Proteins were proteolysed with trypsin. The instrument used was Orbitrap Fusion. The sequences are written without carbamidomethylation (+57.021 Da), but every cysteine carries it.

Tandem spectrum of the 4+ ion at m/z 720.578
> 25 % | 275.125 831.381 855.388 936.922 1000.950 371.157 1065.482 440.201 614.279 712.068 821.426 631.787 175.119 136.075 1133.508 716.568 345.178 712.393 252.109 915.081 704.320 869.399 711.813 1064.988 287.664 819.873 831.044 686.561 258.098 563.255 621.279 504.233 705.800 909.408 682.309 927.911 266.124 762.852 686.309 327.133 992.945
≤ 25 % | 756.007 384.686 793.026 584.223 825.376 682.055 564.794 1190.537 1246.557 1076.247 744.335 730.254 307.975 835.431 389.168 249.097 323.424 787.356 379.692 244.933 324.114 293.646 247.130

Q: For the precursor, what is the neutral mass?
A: The m/z less the proton mass (1.00728), all multiplied by 4, is 2878.283 Da.

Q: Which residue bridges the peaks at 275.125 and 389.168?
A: The match is asparagine (N): gap 114.043, residue mass 114.043.

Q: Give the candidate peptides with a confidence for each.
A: HHNPQHQQYANYVHSFSDDGRWR
Certainty: firm

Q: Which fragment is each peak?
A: {"y1": 175.119, "y4^2": 287.664, "y5^2": 345.178, "y9^2": 563.255, "y10^2": 631.787, "y12^2": 762.852, "y13^2": 819.873, "y14^2": 855.388, "y15^2": 936.922, "y16^2": 1000.950, "y17^2": 1064.988, "y18^2": 1133.508, "y18^3": 756.007, "y20^3": 831.044, "y22^4": 686.309, "b2": 275.125, "b3": 389.168, "b5": 614.279, "b7^2": 440.201, "b8^2": 504.233, "b10^2": 621.279, "y6-NH3": 787.356, "y15-H2O^2": 927.911, "b3-H2O": 371.157, "a2": 247.130, "int. HN": 252.109, "int. QH": 266.124, "imm(Y)": 136.075, "y22^4 iso1": 686.561, "y20^3 iso1": 831.381, "y17^2 iso1": 1065.482}